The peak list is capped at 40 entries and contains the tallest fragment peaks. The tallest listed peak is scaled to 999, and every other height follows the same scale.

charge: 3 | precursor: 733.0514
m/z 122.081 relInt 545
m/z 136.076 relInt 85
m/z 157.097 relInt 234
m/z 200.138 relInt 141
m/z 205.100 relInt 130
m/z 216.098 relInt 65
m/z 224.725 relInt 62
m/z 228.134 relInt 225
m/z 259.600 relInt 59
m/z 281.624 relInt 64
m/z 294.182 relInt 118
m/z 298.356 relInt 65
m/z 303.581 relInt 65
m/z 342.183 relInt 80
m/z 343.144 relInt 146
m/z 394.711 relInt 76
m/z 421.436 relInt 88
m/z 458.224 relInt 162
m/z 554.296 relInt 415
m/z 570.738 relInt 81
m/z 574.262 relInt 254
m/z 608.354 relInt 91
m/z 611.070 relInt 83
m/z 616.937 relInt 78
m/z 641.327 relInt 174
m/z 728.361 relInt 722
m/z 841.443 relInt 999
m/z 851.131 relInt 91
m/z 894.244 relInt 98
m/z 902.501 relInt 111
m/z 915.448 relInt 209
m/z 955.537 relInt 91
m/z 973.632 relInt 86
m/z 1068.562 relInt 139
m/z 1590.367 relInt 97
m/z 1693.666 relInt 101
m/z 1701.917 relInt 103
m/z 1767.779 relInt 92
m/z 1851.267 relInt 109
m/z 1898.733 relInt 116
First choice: TMNLNPMILTNILSSPYFK (0.90)
Modified residues: none; Calculated mass: 2196.1323 Da; Precursor error: +0.0 ppm; Cleavages seen: 8 of 18; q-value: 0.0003; Source protein: Pre-mRNA-splicing factor 38B (PRPF38B, Q5VTL8); Protein positions: 55-73; Organism: Homo sapiens; Observed mass: 2196.132 Da
Assignments: {"294.18": "y2", "554.30": "y4", "641.33": "y5", "728.36": "y6", "841.44": "y7", "1068.56": "y9", "574.26": "b5", "915.45": "b8", "205.10": "a2", "200.14": "internal NL-CO", "216.10": "internal TN", "228.13": "internal NL", "342.18": "internal PMI", "343.14": "internal NPM", "136.08": "imm. Y"}

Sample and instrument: Taxonomy: Homo sapiens. The sample: strain: primary fibroblasts; material: cells; genotype: doxycycline-inducible PRSS35-BirA-HA; treatment: doxycycline + biotin; dose: 20 ng/ml doxycycline, 50 uM biotin; time: 16 h pre-treatment then 24 h with biotin; extract: streptavidin pull-down of biotinylated proteins. Proteins were subjected to digestion with trypsin. Acquired on Q Exactive HF.